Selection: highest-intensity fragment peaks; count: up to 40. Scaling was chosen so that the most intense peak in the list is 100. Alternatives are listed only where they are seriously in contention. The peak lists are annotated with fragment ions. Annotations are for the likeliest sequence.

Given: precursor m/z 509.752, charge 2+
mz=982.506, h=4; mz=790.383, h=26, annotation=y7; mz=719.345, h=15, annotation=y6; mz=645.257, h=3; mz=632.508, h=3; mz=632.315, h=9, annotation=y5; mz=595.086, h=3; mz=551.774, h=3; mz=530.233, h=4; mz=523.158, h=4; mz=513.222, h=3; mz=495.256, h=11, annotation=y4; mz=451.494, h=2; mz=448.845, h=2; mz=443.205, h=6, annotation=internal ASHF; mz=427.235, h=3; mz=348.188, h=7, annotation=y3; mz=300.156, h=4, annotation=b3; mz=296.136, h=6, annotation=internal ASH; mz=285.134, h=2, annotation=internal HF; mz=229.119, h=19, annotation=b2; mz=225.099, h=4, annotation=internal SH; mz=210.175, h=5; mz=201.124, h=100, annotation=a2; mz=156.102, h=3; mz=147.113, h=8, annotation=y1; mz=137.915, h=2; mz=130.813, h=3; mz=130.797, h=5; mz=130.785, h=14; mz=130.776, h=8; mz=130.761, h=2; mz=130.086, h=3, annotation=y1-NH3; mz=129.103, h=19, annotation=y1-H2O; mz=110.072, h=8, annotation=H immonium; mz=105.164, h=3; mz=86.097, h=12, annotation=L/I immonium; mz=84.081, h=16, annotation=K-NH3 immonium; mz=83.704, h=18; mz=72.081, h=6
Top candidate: DIASHFSNK 0.99
Chemical formula: C44H67N13O15 | Theoretical neutral mass: 1017.4880 Da | Bond coverage: 6 of 8 | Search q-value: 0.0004 | Protein's organism: Homo sapiens

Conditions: The sample analysed here came from Homo sapiens. About 98 million thawed leukemic blasts were snap-frozen. MHC class I peptides were immunopurified and analysed by label-free LC-MS/MS on a Q Exactive HF, mostly in two technical replicates per sample. Sample conditions: material: leukemic blasts; clinical group: acute myeloid leukemia; extract: MHC class I peptides. No protease was added before measurement. Measurements were performed with Q Exactive HF as the instrument.